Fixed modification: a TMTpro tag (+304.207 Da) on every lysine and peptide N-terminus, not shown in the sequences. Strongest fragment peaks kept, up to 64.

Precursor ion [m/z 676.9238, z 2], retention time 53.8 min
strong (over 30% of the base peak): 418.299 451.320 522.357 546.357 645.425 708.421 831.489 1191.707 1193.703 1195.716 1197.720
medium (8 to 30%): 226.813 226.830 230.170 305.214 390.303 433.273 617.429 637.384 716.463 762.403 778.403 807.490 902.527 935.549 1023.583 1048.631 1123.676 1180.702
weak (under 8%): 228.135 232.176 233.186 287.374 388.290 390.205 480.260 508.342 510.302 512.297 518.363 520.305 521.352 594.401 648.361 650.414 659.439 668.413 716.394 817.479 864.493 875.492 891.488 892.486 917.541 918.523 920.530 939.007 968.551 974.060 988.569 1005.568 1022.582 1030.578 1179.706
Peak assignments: int(QV) 228.135; cleaved tag 305.214; a1 390.303; b1 418.299; y1 451.320; a2 518.363; y2 522.357; b2 546.357; a3 617.429; y3 637.384; b3 645.425; precursor-NH3++ 668.413; y4 708.421; b4 716.463; y5 807.490; b5 831.489; b6 902.527; y6-H2O 917.541; y6-NH3 918.523; y6 935.549
Assignment: LQVADAK
Confidence: 99%
Precursor mass error: +0.7 ppm
Bonds covered: 6 of 6
Measured neutral mass: 1351.833 Da
Residues the ladder does not order: none

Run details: Cleavage enzyme: trypsin. Tandem mass spectra were obtained on Orbitrap Fusion Lumos.